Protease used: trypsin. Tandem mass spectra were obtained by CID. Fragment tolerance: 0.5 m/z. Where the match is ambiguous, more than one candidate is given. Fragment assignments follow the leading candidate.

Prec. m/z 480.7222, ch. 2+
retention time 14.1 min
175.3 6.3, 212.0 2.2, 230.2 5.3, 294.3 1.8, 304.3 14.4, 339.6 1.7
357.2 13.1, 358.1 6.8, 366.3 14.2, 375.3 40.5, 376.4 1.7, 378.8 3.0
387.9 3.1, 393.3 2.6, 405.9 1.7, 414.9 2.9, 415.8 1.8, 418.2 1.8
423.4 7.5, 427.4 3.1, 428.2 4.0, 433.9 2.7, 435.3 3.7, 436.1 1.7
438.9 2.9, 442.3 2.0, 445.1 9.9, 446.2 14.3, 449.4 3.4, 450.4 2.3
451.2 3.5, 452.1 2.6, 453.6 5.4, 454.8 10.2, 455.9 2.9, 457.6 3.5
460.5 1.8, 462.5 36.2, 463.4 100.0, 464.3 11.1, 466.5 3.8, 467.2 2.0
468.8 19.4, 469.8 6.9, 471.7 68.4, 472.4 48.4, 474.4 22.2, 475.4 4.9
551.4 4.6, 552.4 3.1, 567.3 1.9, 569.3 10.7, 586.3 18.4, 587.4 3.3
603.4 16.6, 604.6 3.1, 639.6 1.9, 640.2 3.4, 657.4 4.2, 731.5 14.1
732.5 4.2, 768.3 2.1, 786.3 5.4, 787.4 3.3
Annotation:
y1 175.3
y2 304.3
y3 375.3
y4 474.4
y5 603.4
y6 731.5
y6++ 366.3
b2 230.2
b5 586.3
b6 657.4
b5-NH3 569.3
b7-H2O 768.3
y3-H2O or y6-H2O++ 357.2
prec-H2O++ 471.7
y3 iso1 376.4
y4 iso1 475.4
b5 iso1 587.4
y5 iso1 604.6
y6 iso1 732.5
ID: DNQEVAER
Conf.: 99%
Modifications: none; Chemical formula: C37H61N13O17; Theoretical neutral mass: 959.4308 Da; Precursor error: -1.0 ppm; Explained intensity: 42%; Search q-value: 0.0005; Taxon: Butyrivibrio fibrisolvens; Order not shown by the fragments: D1-N2